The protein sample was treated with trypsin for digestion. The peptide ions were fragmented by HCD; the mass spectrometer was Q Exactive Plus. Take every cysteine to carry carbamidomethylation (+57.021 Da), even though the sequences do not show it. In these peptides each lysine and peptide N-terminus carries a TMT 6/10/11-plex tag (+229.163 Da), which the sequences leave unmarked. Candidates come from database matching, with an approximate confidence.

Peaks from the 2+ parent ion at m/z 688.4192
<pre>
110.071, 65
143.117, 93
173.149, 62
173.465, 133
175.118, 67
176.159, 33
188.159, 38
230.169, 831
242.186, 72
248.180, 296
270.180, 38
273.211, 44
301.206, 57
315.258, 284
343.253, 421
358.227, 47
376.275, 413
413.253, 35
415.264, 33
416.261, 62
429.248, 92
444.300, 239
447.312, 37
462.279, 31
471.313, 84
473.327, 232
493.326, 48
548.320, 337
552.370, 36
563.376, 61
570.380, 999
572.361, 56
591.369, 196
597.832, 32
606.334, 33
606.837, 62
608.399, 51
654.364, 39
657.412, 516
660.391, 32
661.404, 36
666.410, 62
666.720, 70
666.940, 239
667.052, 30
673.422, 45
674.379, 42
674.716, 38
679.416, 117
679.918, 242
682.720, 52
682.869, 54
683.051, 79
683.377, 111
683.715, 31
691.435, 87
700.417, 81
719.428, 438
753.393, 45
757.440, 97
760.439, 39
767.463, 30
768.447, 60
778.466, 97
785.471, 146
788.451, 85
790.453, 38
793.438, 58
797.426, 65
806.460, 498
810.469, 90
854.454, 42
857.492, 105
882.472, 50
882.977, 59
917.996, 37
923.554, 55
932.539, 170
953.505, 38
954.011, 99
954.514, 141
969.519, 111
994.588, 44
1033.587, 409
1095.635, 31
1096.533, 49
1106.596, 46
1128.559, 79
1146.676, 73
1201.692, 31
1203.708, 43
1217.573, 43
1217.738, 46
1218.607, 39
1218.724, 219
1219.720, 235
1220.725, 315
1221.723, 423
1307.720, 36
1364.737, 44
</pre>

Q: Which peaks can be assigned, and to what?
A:
mz,ion
376.275,y1 +K
473.327,y2 +P
570.380,y3 +P
657.412,y4 +S
785.471,y5 +Q
932.539,y6 +F
1033.587,y7 +T
343.253,b1 +I
444.300,b2 +T
591.369,b3 +F
719.428,b4 +Q
806.460,b5 +S
552.370,y3-H2O
767.463,y5-H2O
768.447,y5-NH3
788.451,b5-H2O
315.258,a1
563.376,a3
691.435,a4
778.466,a5
679.416,p-H2O++
230.169,intact tag

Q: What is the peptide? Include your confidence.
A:
1. ITFQSPPK	firm

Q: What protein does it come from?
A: Putative GTP-binding protein (CTHT_0028660, G0S7S6, Chaetomium thermophilum), residues 191 to 198.

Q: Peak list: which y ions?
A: y1, y2, y3, y4, y5, y6 and y7.

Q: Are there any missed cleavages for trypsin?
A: None were missed.